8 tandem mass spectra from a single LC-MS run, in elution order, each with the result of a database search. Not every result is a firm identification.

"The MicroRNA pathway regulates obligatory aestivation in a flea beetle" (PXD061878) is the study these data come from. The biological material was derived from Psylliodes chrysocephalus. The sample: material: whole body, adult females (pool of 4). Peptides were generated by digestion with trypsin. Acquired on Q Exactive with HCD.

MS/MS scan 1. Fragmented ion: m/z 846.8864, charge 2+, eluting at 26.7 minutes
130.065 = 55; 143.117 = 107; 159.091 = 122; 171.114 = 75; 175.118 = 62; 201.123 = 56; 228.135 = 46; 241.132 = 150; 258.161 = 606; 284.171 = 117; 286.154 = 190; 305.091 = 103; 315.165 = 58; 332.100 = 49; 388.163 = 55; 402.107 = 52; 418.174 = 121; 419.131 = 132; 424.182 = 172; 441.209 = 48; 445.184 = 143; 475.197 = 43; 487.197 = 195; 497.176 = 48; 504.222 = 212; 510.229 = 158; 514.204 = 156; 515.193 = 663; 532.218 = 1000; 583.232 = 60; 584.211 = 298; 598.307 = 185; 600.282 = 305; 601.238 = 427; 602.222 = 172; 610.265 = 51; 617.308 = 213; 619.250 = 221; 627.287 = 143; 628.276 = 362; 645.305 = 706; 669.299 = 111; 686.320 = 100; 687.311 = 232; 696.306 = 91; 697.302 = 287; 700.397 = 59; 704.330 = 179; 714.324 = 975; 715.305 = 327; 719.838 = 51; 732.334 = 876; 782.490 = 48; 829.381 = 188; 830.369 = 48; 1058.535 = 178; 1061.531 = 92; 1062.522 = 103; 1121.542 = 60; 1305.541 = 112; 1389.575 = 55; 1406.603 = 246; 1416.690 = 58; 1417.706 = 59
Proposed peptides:
* WVTSNNYNDGAWHK at M+1	0.50
Observed mass: 1691.758 Da (M+1 peak)
Marked peaks: {"immonium W": 159.091, "a2": 258.161, "y2": 284.171, "b2": 286.154, "y5": 598.307, "y6-17": 696.306, "y12-17": 1389.575, "y12": 1406.603}

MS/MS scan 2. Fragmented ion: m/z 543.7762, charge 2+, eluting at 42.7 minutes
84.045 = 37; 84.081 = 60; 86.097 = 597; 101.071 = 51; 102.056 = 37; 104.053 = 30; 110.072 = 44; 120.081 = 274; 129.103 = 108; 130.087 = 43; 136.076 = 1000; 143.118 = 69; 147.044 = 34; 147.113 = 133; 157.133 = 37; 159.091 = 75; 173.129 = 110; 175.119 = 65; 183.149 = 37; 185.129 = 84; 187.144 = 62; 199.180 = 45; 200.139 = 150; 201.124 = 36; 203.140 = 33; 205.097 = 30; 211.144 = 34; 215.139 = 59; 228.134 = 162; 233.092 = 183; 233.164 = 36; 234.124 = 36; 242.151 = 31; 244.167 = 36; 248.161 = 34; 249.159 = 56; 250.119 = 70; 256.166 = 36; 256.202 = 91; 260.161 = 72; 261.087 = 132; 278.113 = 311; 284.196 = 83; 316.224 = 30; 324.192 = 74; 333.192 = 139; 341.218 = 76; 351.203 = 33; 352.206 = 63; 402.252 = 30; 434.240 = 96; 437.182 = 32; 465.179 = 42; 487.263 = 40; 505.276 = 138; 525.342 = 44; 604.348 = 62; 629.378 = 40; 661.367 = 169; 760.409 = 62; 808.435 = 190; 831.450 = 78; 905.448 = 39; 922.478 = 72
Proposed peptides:
* YNFGVATWK at M+1	0.99
Organism: Psylliodes chrysocephalus | Observed mass: 1085.538 Da (M+1 peak)
Marked peaks: {"immonium K-17": 84.081, "immonium F": 120.081, "y1-18": 129.103, "y1-17": 130.087, "immonium Y": 136.076, "y1": 147.113, "immonium W": 159.091, "internal FG": 205.097, "internal GVA": 228.134, "a2": 250.119, "b2-17": 261.087, "b2": 278.113, "y2": 333.192, "y3": 434.240, "b4-17": 465.179, "y4-18": 487.263, "y4": 505.276, "y5": 604.348, "y6": 661.367, "y7": 808.435, "y8-17": 905.448, "y8": 922.478}

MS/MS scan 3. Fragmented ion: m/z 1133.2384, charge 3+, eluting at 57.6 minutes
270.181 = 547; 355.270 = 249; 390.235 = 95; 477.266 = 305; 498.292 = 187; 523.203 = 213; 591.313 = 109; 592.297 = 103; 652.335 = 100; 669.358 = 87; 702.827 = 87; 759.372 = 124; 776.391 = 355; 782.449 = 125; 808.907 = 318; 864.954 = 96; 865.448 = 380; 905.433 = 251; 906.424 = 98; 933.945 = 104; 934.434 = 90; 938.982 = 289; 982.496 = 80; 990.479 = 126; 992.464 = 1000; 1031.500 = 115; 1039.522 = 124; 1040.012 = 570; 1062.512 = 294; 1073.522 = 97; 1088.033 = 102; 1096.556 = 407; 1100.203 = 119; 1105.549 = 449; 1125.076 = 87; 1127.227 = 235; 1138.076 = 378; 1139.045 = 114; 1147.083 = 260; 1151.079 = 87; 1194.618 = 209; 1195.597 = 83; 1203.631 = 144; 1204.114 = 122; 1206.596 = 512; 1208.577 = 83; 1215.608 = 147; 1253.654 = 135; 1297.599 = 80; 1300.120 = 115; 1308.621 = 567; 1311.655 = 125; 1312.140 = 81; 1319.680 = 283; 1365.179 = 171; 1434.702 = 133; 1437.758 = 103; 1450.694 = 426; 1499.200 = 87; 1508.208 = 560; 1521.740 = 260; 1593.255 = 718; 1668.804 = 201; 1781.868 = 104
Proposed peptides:
* VIGLN[Deamidated]GNIGEERPHEIFSDLTISEGQNSGSVK	0.99
Organism: Psylliodes chrysocephalus | Observed mass: 3396.693 Da
Marked peaks: {"b3": 270.181, "y4": 390.235, "y5": 477.266, "b5": 498.292, "y6": 591.313, "b7-17": 652.335, "b7": 669.358, "y8": 776.391, "b8": 782.449, "b15^2+": 808.907, "b16^2+": 865.448, "y9": 905.433, "b17^2+": 938.982, "b18^2+": 982.496, "y10": 992.464, "b19-17^2+": 1031.500, "b19^2+": 1040.012, "y30^3+": 1062.512, "b20-17^2+": 1088.033, "b20^2+": 1096.556, "y11": 1105.549, "parent-18^3+": 1127.227, "b21-18^2+": 1138.076, "b21^2+": 1147.083, "y21^2+": 1151.079, "b22-18^2+": 1194.618, "b22^2+": 1203.631, "y12": 1206.596, "y22^2+": 1215.608, "b12": 1253.654, "y24-17^2+": 1300.120, "y24^2+": 1308.621, "b24^2+": 1311.655, "y13": 1319.680, "y25^2+": 1365.179, "y14": 1434.702, "y27^2+": 1450.694, "y28-18^2+": 1499.200, "y28^2+": 1508.208, "y15": 1521.740, "y16": 1668.804}

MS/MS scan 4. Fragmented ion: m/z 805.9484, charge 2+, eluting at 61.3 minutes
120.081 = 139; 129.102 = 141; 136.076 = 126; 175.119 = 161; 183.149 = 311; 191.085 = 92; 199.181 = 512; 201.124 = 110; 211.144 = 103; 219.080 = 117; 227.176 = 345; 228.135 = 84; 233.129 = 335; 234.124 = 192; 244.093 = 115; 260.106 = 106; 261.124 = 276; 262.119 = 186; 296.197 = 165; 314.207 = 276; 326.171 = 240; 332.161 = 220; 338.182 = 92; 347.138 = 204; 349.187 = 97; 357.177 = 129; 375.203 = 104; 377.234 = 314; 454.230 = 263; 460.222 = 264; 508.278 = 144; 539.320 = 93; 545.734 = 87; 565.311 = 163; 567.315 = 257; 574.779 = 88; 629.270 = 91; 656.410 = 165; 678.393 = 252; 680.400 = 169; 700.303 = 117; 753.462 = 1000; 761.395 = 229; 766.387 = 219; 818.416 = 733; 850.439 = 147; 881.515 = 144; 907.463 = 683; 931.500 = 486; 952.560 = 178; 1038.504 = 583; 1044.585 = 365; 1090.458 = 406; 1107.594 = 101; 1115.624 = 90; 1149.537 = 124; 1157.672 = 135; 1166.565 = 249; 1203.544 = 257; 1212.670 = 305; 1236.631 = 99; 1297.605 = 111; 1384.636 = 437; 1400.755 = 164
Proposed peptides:
* PIDQLLLGPAYGTPR	0.99
Organism: Psylliodes chrysocephalus | Observed mass: 1609.882 Da | Termini: one end was not made by the enzyme
Marked peaks: {"immonium Y": 136.076, "y1": 175.119, "a2": 183.149, "b2": 211.144, "b3": 326.171, "internal PAY": 332.161, "internal IDQ": 357.177, "b4": 454.230, "a5": 539.320, "b5": 567.315, "b6": 680.400, "y7": 761.395, "y8": 818.416, "y9": 931.500, "y10": 1044.585, "y11": 1157.672, "y13": 1400.755}

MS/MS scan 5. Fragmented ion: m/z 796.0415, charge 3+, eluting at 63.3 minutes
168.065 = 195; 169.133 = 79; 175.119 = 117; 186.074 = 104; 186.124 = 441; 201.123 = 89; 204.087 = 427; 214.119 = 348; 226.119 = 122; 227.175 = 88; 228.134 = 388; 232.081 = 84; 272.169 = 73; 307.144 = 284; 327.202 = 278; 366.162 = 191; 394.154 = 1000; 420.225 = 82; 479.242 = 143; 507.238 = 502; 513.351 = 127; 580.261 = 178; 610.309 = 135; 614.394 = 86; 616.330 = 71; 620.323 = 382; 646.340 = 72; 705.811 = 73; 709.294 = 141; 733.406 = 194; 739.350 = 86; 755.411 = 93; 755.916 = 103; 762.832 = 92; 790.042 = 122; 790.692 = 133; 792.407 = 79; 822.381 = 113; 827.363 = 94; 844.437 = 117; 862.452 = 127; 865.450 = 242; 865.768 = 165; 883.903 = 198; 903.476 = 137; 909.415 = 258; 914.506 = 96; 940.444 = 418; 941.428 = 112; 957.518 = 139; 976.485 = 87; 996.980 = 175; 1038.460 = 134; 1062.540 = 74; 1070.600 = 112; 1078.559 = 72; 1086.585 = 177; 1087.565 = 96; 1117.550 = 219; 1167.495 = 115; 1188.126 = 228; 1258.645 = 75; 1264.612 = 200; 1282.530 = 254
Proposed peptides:
* C[Pyro-carbamidomethyl]LHILLENKDEESLEC[Carbamidomethyl]LC[Carbamidomethyl]K	0.70
Observed mass: 2385.103 Da
Marked peaks: {"internal SL": 201.123, "internal IL": 227.175, "y2": 307.144, "a3": 366.162, "b3": 394.154, "y3": 420.225, "a4": 479.242, "b4": 507.238, "y4": 580.261, "b10^2+": 610.309, "b5": 620.323, "y11^2+": 705.811, "y5": 709.294, "b6": 733.406, "b12^2+": 739.350, "y12^2+": 762.832, "parent-18^3+": 790.042, "y6": 822.381, "y13^2+": 827.363, "b7-18": 844.437, "b7": 862.452, "y14^2+": 883.903, "y7": 909.415, "y15^2+": 940.444, "b8": 976.485, "y16^2+": 996.980, "y8": 1038.460, "b9-18": 1086.585, "b9-17": 1087.565, "y9": 1167.495, "y10": 1282.530}

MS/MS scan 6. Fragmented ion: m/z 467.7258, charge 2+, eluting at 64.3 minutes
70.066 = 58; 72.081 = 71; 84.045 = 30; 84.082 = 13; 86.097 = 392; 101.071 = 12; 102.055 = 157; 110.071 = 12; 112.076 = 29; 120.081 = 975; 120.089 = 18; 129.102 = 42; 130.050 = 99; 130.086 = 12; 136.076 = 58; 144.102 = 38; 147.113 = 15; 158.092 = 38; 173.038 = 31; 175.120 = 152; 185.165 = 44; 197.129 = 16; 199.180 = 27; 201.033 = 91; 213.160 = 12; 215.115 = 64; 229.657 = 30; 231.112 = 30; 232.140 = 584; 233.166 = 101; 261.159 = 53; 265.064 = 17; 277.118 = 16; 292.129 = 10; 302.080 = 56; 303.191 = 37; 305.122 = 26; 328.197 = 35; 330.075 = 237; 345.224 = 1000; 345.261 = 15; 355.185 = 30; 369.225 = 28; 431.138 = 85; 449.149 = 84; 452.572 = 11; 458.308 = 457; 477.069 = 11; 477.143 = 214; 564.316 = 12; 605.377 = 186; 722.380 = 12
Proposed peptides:
* C[Pyro-carbamidomethyl]GEFIIGR	0.75
Observed mass: 933.437 Da
Marked peaks: {"immonium E-18": 84.045, "immonium L/I": 86.097, "immonium E": 102.055, "immonium F": 120.081, "y1-17": 158.092, "a2": 173.038, "y1": 175.120, "b2": 201.033, "y2-17": 215.115, "y4^2+": 229.657, "y2": 232.140, "internal FI-28": 233.166, "internal FI": 261.159, "internal EF": 277.118, "a3": 302.080, "y5^2+": 303.191, "y3-17": 328.197, "b3": 330.075, "y3": 345.224, "a4": 449.149, "y4": 458.308, "b4": 477.143, "y5": 605.377}

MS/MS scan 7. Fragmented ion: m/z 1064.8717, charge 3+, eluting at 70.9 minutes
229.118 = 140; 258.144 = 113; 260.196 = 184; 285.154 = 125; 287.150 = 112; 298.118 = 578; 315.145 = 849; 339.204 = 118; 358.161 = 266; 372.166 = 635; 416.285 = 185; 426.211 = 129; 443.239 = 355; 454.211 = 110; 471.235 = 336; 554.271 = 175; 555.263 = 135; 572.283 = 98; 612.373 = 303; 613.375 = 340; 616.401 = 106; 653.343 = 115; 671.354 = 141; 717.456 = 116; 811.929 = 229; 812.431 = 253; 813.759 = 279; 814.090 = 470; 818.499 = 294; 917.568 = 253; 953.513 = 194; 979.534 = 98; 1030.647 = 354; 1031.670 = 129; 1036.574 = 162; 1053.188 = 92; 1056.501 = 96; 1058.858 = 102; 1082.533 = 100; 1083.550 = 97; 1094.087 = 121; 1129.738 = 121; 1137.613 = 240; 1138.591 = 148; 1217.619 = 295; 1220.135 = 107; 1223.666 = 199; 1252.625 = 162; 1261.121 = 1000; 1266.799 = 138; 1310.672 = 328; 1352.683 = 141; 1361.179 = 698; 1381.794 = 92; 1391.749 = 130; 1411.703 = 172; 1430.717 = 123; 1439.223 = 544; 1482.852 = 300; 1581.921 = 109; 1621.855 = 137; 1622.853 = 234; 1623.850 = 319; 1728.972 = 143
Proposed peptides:
* WQGVTVSC[Carbamidomethyl]SDNTQFVTDHVIVTTSLGVLK at M+1	0.99
Organism: Psylliodes chrysocephalus | Observed mass: 3191.593 Da (M+1 peak)
Marked peaks: {"internal GVT": 258.144, "y2": 260.196, "internal QGV": 285.154, "a2": 287.150, "b2-17": 298.118, "b2": 315.145, "b3": 372.166, "y4": 416.285, "a4": 443.239, "b4-17": 454.211, "b4": 471.235, "b5-18": 554.271, "b5-17": 555.263, "b5": 572.283, "y6": 616.401, "b6-18": 653.343, "b6": 671.354, "y7": 717.456, "y8": 818.499, "y9": 917.568, "y18^2+": 979.534, "y10": 1030.647, "y19^2+": 1036.574, "parent-17^3+": 1058.858, "y20^2+": 1094.087, "y11": 1129.738, "y21^2+": 1137.613, "y22^2+": 1217.619, "y23-17^2+": 1252.625, "y23^2+": 1261.121, "y12": 1266.799, "y24^2+": 1310.672, "y25-17^2+": 1352.683, "y25^2+": 1361.179, "y13": 1381.794, "y27-17^2+": 1430.717, "y27^2+": 1439.223, "y14": 1482.852, "y15": 1581.921, "y16": 1728.972}

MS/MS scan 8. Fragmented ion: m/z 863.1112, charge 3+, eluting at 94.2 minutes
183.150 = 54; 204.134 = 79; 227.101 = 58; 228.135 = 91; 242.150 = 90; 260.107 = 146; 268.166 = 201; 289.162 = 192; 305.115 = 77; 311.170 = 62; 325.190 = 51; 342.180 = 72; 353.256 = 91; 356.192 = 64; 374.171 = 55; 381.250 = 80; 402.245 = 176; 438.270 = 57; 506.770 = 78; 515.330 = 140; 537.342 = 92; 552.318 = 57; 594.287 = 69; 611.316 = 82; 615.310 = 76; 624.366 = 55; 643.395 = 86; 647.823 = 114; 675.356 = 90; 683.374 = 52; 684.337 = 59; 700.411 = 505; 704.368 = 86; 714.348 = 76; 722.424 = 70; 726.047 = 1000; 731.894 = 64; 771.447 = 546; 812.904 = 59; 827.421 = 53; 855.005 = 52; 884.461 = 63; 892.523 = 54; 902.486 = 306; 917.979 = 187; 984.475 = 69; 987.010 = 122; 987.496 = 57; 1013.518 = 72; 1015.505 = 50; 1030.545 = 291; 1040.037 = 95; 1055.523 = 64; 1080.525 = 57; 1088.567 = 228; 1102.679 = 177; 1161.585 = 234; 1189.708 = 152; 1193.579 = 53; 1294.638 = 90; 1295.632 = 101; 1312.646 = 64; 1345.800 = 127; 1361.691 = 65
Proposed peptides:
* GALNGPTPEFLQSLMQMAGQIINR at M+1	0.99
Organism: Psylliodes chrysocephalus | Observed mass: 2586.312 Da (M+1 peak)
Marked peaks: {"internal PE": 227.101, "internal LN": 228.135, "b3": 242.150, "internal MQ": 260.107, "y2": 289.162, "b4": 356.192, "internal PEF": 374.171, "y3": 402.245, "y4": 515.330, "b7-17": 594.287, "b7": 611.316, "internal PEFLQ": 615.310, "y6": 700.411, "y7": 771.447, "y8": 902.486, "b10": 984.475, "y9-17": 1013.518, "y9": 1030.545, "y10": 1161.585, "b13-18": 1294.638, "b13-17": 1295.632, "b13": 1312.646, "y12": 1361.691}